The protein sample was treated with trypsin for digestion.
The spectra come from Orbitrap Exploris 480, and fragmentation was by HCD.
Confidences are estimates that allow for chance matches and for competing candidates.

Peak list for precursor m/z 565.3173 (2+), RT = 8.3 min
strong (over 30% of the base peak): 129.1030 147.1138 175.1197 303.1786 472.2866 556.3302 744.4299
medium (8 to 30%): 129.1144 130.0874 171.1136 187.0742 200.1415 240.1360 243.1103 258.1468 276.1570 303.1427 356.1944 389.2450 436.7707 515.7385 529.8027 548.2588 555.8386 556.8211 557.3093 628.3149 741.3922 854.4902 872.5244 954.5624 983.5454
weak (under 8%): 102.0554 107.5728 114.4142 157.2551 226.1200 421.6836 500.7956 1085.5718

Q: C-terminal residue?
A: It is lysine (K).

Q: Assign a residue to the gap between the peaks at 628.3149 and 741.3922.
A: Spacing 113.0773 -> leucine or isoleucine (L/I), residue mass 113.0841.

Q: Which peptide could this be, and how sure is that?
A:
1. ADAKNQILEK (0.99)

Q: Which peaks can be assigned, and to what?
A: 102.0554 imm(E); 129.1030 y1-H2O; 130.0874 y1-NH3; 147.1138 y1; 187.0742 b2; 200.1415 AK internal; 243.1103 NQ internal; 258.1468 y2-H2O; 276.1570 y2; 356.1944 NQI internal; 389.2450 y3; 436.7707 y7++; 472.2866 y8++; 529.8027 y9++; 628.3149 b6; 741.3922 b7; 744.4299 y6; 854.4902 b8; 872.5244 y7